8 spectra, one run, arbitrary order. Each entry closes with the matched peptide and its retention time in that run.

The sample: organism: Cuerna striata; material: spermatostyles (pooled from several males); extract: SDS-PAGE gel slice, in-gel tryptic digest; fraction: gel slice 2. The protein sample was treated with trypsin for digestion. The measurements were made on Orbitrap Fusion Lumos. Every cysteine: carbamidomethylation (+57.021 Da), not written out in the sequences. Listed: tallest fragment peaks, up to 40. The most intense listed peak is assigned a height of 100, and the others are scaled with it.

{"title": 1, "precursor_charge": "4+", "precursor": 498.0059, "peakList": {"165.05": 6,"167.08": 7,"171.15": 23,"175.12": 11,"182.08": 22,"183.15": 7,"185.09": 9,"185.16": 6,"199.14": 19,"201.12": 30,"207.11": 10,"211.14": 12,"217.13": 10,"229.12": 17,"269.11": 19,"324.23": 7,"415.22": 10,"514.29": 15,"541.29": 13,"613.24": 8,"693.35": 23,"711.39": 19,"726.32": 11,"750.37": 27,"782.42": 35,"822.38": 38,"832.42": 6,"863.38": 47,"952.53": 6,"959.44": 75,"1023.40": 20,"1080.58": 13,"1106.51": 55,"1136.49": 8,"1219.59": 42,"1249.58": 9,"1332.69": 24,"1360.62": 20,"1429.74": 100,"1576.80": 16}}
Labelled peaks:
1429.74	y11
959.44	y7
1106.51	y8
1219.59	y9
822.38	y6
201.12	a2
1332.69	y10
693.35	y5
229.12	b2
1576.80	y12
211.14	PL internal
175.12	y1
185.09	PS internal
183.15	PL-CO internal
324.23	PLL internal
167.08	PS-H2O internal
832.42	y13++
What it could be:
  VEPSFPLLFHESFHFR (very strong, 99%)
Eluted at 99.1 min

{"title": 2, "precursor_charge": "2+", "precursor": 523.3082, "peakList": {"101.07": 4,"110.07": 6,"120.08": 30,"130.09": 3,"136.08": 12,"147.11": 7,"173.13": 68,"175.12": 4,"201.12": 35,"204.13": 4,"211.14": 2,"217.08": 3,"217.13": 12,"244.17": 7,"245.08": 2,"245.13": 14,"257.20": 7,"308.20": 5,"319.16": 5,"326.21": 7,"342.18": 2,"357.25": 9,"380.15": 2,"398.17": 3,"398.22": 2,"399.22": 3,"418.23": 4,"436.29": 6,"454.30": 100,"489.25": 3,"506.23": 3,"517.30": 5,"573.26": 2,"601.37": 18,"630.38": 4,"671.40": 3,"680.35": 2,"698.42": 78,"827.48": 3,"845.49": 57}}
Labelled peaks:
454.30	y4
698.42	y6
173.13	a2
845.49	y7
201.12	b2
120.08	immonium F
601.37	y5
245.13	FP internal
217.13	FP-CO internal
357.25	y3
147.11	y1
436.29	y4-H2O
308.20	PPI internal
489.25	FPFP internal
130.09	y1-NH3
342.18	PFP internal
211.14	PI internal
What it could be:
  TVFPFPPIK (very strong, 99%)
Eluted at 89.8 min

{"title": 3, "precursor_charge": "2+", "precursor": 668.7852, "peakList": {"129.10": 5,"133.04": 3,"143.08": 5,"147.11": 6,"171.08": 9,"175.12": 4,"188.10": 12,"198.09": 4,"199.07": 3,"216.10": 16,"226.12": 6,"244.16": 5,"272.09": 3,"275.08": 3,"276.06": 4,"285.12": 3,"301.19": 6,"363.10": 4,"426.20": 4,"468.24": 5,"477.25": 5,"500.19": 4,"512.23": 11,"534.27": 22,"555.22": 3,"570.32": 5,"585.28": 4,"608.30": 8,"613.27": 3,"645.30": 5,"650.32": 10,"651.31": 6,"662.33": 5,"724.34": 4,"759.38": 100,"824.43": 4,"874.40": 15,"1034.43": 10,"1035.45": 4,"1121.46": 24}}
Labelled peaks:
759.38	y7
1121.46	y10
534.27	y5
216.10	b2
874.40	y8
188.10	a2
1034.43	y9
147.11	y1
226.12	PQ internal
477.25	y4
645.30	y6-NH3
129.10	y1-H2O
662.33	y6
276.06	CD internal
363.10	SCD internal
500.19	PQGGC internal
198.09	b2-H2O
199.07	b2-NH3
133.04	immonium C(cam)
275.08	GGC internal
613.27	PQGGCI internal
285.12	b3-H2O
What it could be:
  NTSCDPQGGCIK (very strong, 99%)
Eluted at 29.4 min

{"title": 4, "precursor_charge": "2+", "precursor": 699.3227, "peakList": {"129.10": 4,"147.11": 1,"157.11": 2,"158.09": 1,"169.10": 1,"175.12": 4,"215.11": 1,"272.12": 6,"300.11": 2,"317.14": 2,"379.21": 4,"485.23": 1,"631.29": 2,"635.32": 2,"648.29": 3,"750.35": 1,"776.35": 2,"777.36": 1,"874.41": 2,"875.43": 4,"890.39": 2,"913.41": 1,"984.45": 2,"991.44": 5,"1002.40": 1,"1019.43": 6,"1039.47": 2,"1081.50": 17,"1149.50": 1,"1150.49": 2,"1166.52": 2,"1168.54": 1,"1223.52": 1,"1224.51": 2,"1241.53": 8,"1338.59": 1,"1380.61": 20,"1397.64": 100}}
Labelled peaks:
1397.64	precursor
1081.50	y9
1241.53	y10
1019.43	b8
991.44	a8
175.12	y1
379.21	y3
648.29	b5
157.11	y1-H2O
300.11	b2-NH3
776.35	b6
1224.51	y10-NH3
890.39	b7
317.14	b2
984.45	y8
485.23	b4
1223.52	b10
913.41	y7
158.09	y1-NH3
1002.40	b8-NH3
215.11	y2-NH3
750.35	y6
What it could be:
  RCPAYQNEFGR (very strong, 99%)
Eluted at 40.9 min

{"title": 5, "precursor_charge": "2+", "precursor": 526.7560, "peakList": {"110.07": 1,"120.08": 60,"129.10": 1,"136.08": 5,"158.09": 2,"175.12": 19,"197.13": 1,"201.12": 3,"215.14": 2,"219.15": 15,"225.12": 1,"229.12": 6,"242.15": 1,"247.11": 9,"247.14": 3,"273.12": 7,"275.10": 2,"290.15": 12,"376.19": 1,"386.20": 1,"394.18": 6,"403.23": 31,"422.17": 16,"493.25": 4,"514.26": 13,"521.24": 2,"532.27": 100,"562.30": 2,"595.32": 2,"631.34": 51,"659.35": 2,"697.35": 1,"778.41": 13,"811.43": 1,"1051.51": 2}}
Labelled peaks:
532.27	y4
120.08	immonium F
631.34	y5
403.23	y3
175.12	y1
422.17	b3
219.15	FV-CO internal
514.26	y4-H2O
778.41	y6
290.15	y2
247.11	a2
273.12	y2-NH3
394.18	a3
229.12	VE internal
136.08	immonium Y
493.25	a4
247.14	FV internal
201.12	VE-CO internal
521.24	b4
275.10	b2
158.09	y1-NH3
376.19	FVE internal
386.20	y3-NH3
What it could be:
  [-17.0265]-QYFVEIDR (very strong, 99%)
Eluted at 92.7 min

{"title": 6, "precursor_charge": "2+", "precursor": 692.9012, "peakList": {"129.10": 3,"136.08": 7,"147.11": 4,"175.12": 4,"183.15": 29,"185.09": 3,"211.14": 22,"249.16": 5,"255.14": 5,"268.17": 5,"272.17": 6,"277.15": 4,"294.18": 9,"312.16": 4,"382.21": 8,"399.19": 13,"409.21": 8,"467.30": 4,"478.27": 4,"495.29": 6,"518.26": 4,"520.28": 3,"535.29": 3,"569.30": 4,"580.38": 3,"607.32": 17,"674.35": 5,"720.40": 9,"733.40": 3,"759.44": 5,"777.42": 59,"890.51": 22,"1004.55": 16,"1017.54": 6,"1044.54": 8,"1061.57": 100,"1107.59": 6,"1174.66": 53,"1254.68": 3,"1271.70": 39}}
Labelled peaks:
1061.57	y10
777.42	y7
1174.66	y11
1271.70	y12
183.15	a2
211.14	b2
890.51	y8
607.32	y5
1004.55	y9
720.40	y6
382.21	PIGN internal
1044.54	y10-NH3
495.29	b5
272.17	y2
268.17	PIG internal
255.14	y2-NH3
478.27	b5-NH3
175.12	y1
467.30	a5
1254.68	y12-NH3
520.28	y4
What it could be:
  LPIGNLGISFTPR (very strong, 99%)
Eluted at 93.3 min

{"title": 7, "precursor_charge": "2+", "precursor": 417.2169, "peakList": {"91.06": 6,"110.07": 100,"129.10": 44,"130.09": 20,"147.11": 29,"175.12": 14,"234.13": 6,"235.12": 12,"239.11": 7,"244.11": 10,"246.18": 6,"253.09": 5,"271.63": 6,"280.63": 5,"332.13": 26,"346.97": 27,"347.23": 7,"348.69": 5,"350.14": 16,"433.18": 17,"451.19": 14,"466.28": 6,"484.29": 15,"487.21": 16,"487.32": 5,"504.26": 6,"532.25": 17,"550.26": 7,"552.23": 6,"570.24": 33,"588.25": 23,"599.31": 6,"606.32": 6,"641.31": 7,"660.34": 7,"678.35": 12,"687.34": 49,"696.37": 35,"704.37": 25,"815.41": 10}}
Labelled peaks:
110.07	immonium H
129.10	y1-H2O
696.37	y6
570.24	b5-H2O
147.11	y1
332.13	b3-H2O
588.25	b5
130.09	y1-NH3
487.21	b4
350.14	b3
484.29	y4
451.19	PDHT internal
678.35	y6-H2O
235.12	b2
244.11	b4++
239.11	HT internal
550.26	PDHTV internal
347.23	y3
466.28	y4-H2O
234.13	y4-NH3++
246.18	y2
599.31	y5
253.09	DH internal
348.69	y6++
What it could be:
  HPDHTVK (very strong, 99%)
Eluted at 16.4 min

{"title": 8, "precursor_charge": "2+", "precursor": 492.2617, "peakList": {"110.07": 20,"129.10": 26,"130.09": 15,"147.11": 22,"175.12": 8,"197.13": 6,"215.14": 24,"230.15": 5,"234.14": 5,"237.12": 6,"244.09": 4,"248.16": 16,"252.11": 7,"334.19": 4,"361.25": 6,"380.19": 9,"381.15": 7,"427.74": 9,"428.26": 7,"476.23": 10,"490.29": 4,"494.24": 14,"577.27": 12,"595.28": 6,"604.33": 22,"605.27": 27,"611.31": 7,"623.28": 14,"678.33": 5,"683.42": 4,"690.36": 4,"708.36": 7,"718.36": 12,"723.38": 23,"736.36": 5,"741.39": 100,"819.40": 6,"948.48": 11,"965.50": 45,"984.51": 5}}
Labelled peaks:
741.39	y6
605.27	b5-H2O
129.10	y1-H2O
215.14	a2
723.38	y6-H2O
604.33	y5
147.11	y1
110.07	immonium H
248.16	y2
130.09	y1-NH3
623.28	b5
494.24	b4
476.23	b4-H2O
380.19	b3
427.74	y7++
381.15	HNE internal
252.11	HN internal
595.28	a5
361.25	y3
819.40	b7-H2O
230.15	y2-H2O
736.36	b6
490.29	y4
244.09	NE internal
What it could be:
  ELHNELTK (very strong, 99%)
Eluted at 28.9 min